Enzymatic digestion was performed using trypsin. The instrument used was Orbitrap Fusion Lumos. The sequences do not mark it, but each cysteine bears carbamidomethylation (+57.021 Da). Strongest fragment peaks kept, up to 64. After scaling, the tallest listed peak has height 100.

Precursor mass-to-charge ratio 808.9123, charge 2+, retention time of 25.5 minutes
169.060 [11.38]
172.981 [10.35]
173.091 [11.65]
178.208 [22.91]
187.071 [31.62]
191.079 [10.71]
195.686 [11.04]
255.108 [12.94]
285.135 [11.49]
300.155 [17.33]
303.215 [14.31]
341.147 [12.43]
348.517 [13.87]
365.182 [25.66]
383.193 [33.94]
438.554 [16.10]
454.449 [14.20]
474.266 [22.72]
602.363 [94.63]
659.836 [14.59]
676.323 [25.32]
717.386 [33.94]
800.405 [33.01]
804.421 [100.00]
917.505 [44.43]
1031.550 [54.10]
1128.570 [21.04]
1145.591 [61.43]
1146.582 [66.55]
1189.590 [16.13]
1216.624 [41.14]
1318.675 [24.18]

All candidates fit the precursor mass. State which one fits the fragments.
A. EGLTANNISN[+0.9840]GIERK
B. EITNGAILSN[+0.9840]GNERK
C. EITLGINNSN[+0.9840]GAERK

A; EGLTANNISN[+0.9840]GIERK. Matched b and y ions: 10 for A, 2 for B and 1 for C.

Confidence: 99%
Peak identities:
| m/z | ion |
|---|---|
| 303.215 | y2 |
| 602.363 | y5 |
| 717.386 | y6 |
| 804.421 | y7 |
| 917.505 | y8 |
| 1031.550 | y9 |
| 1145.591 | y10 |
| 1216.624 | y11 |
| 187.071 | b2 |
| 300.155 | b3 |
| 1128.570 | y10-NH3 |
| 169.060 | b2-H2O |
| 383.193 | b4-H2O |
| 800.405 | precursor-NH3 2+ |
| 173.091 | internal TA |